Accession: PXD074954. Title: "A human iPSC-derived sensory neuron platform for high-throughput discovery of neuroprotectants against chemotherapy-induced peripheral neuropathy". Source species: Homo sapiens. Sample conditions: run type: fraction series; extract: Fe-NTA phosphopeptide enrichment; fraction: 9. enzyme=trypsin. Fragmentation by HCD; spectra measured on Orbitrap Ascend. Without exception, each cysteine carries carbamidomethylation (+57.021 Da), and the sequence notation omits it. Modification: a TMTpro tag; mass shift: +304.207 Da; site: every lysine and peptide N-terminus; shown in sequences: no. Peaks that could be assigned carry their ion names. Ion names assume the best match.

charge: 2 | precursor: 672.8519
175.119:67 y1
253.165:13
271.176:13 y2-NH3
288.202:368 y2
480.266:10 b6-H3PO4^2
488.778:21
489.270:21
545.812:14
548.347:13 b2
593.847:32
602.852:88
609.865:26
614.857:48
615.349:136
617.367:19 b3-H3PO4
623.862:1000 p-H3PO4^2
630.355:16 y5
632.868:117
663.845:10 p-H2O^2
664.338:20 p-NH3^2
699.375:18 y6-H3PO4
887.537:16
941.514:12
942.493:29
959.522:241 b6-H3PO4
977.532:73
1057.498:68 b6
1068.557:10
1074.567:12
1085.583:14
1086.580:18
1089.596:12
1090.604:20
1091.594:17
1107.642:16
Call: SRS[Phospho]VQDLR
P(correct): 98%
Runners-up: none close
Modified residues: phosphorylation on S3 | Molecular formula: C46[13C]7H95N16[15N]2O20P | Precursor error: +0.7 ppm | Bonds covered: 4 of 7 | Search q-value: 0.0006 | Organism: Homo sapiens | Observed mass: 1343.689 Da